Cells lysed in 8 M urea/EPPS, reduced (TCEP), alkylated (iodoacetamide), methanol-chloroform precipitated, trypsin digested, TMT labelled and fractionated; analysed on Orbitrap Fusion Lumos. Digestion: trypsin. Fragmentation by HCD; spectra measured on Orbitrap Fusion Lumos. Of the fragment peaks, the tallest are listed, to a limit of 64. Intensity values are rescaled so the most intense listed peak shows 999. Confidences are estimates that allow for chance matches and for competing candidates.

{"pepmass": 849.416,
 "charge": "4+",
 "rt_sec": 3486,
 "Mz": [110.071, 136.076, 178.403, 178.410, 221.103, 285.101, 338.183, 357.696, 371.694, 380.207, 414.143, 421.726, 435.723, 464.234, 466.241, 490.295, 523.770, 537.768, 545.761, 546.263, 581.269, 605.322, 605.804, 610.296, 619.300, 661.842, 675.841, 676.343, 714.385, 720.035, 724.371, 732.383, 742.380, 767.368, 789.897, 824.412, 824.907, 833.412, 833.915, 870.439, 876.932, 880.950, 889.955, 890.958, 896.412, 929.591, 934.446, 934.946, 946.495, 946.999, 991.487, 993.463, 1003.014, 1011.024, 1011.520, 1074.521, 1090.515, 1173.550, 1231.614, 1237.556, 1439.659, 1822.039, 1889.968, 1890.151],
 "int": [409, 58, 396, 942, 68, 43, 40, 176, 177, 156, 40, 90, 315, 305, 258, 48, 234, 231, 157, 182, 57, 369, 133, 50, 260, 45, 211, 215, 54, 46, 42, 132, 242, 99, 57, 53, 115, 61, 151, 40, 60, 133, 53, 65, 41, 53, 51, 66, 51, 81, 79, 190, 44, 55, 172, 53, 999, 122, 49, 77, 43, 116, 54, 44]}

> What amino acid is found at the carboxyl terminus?
R = arginine.

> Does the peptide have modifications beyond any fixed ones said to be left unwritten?
Yes. Modification list: a TMTpro tag on the N-terminus, deamidation on N11 and oxidation on M17.

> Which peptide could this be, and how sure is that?
(tmtpro)-ANDHQGFYLLN(deam)SIIEHM(ox)PPESVDQYR (very strong)

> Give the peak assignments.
{"y2 +YR": 338.183, "y3 +Q": 466.241, "y4 +D": 581.269, "y6 +SV": 767.368, "y7 +E": 896.412, "y8 +P": 993.463, "y9 +P": 1090.515, "y9++": 545.761, "y10 +M(ox)": 1237.556, "b2 +(tmtpro)-AN": 490.295, "b3 +D": 605.322, "b4 +H": 742.380, "b4++": 371.694, "b5 +Q": 870.439, "b5++": 435.723, "b6++ +G": 464.234, "b7 +F": 1074.521, "b7++": 537.768, "b8++ +Y": 619.300, "b9++ +L": 675.841, "b10++ +L": 732.383, "b11++ +N(deam)": 789.897, "b12++ +S": 833.412, "b13++ +I": 889.955, "b14++ +I": 946.495, "b15++ +E": 1011.024, "b16+++ +H": 720.035, "y10-CH4SO": 1173.550, "y12-CH4SO": 1439.659, "b4-H2O": 724.371, "b8-H2O++": 610.296, "b12-H2O++": 824.412, "b12-NH3++": 824.907, "b13-H2O++": 880.950, "a4": 714.385, "int HM(ox)": 285.101, "int EHM(ox)": 414.143, "imm(H)": 110.071, "imm(Y)": 136.076, "y9++ 13C": 546.263, "b9++ 13C": 676.343, "b14++ 13C": 946.999}

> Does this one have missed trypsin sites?
Missed sites: 0.

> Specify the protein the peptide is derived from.
Exportin-2 (CSE1L, P55060), residues 742 to 767.

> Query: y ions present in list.
y2, y3, y4, y6, y7, y8, y9 and y10.

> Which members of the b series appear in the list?
b2, b3, b4, b5, b6, b7, b8, b9, b10, b11, b12, b13, b14, b15 and b16.